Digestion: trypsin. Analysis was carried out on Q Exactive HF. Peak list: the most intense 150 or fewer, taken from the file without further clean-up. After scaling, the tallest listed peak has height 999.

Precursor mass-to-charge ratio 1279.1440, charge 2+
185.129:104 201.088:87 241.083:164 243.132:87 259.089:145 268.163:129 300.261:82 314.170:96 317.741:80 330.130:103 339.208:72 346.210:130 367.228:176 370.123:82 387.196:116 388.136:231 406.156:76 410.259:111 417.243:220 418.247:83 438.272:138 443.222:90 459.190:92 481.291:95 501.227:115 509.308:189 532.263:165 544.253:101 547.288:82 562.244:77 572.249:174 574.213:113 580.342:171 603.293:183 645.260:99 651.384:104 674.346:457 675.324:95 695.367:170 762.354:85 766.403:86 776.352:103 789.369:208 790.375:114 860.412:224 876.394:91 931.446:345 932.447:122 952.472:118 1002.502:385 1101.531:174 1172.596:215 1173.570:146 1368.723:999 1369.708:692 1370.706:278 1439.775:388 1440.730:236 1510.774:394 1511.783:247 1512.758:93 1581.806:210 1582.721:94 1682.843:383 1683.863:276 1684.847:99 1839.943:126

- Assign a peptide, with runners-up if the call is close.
  AIEEEFGVTAAAPVAVAAADAADAGAAK
Certainty: 0.99

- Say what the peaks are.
  y4 at 346.210 | y5 +A at 417.243 | y6 +D at 532.263 | y8 +AA at 674.346 | y9 +D at 789.369 | y10 +A at 860.412 | y11 +A at 931.446 | y12 +A at 1002.502 | y13 +V at 1101.531 | y14 +A at 1172.596 | y16 +PV at 1368.723 | y17 +A at 1439.775 | y18 +A at 1510.774 | y19 +A at 1581.806 | y20 +T at 1682.843 | b2 +AI at 185.129 | b3 +E at 314.170 | b4 +E at 443.222 | b5 +E at 572.249 | b7 +FG at 776.352 | internal IE at 243.132 | internal APV at 268.163 | internal EEE-H2O at 370.123 | internal EEE at 388.136 | internal PVAVA at 438.272 | internal PVAVAA at 509.308 | y5 13C at 418.247 | y9 13C at 790.375 | y11 13C at 932.447 | y18 13C at 1511.783

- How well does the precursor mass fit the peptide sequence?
  Error +1.0 ppm vs. calculated m/z 1279.1427.

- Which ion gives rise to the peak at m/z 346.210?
  That peak, m/z 346.210, is y4: the last 4 residues (GAAK), charge 1+.

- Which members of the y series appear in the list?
  y4, y5, y6, y8, y9, y10, y11, y12, y13, y14, y16, y17, y18, y19 and y20.